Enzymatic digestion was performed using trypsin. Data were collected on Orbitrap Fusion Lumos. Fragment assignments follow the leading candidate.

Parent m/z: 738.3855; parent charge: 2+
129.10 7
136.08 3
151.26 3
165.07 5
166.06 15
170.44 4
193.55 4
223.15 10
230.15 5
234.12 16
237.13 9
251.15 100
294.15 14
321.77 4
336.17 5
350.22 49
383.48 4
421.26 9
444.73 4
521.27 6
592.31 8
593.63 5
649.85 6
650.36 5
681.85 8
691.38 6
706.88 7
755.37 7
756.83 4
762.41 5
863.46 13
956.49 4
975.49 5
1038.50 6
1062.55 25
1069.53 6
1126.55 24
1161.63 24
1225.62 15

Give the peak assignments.
- y2, 294.15
- y4, 521.27
- y5, 592.31
- y6, 755.37
- y10, 1126.55
- y11, 1225.62
- y12++, 681.85
- b2, 251.15
- b3, 350.22
- b4, 421.26
- b6, 650.36
- b10, 1069.53
- y1-H2O, 129.10
- y2-CH4SO, 230.15
- y6-CH4SO, 691.38
- y7-CH4SO, 762.41
- y8-CH4SO, 863.46
- y9-NH3, 1038.50
- y10-CH4SO, 1062.55
- y11-CH4SO, 1161.63
- y12-CH4SO++, 649.85
- a2, 223.15
- int(HV), 237.13
- imm. Y, 136.08

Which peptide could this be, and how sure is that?
LHVAQTAYANLM[+15.9949]K
Confidence: near certain